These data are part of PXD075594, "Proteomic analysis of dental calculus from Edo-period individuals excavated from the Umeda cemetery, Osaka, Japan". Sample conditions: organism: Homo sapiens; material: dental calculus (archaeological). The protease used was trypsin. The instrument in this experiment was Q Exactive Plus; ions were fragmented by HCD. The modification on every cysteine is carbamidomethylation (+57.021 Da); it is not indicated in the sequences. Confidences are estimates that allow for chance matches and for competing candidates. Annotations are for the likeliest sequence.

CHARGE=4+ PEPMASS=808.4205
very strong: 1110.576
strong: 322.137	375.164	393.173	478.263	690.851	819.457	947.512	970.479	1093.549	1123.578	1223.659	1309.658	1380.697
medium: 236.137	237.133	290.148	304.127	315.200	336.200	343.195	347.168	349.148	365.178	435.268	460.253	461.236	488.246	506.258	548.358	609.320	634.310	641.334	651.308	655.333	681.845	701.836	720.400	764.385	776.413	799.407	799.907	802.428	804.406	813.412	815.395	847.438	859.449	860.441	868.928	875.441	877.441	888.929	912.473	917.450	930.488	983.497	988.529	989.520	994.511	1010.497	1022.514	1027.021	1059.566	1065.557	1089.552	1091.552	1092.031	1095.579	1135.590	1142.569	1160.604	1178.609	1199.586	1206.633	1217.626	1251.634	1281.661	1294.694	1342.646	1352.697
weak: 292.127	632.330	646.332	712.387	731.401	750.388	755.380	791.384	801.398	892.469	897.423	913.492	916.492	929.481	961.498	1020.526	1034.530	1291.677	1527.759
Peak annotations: 237.133 (b2), 336.200 (b3), 435.268 (b4), 548.358 (b5), 712.387 (y6), 720.400 (b7), 804.406 (y14-H2O++), 813.412 (y14++), 868.928 (y15-NH3++), 877.441 (y15++), 912.473 (y8), 930.488 (b9-H2O), 970.479 (y16++), 1020.526 (b18-NH3++), 1027.021 (y17++), 1091.552 (y18++), 1178.609 (b11), 1199.586 (y20++), 1291.677 (b12)
First choice: VHVVLN[+0.9840]GIDTELWQPRPTFDEAEHSVLK (prob. 0.85)
Formula: C146H224N38O45
Calculated monoisotopic mass: 3229.6408 Da
Mass error: +3.7 ppm
Matched intensity: 15%
Observed mass: 3229.653 Da
Order not shown by the fragments: V1-H2, N6-G7, D9-T10, P15-D20, E21-A22, E23-K28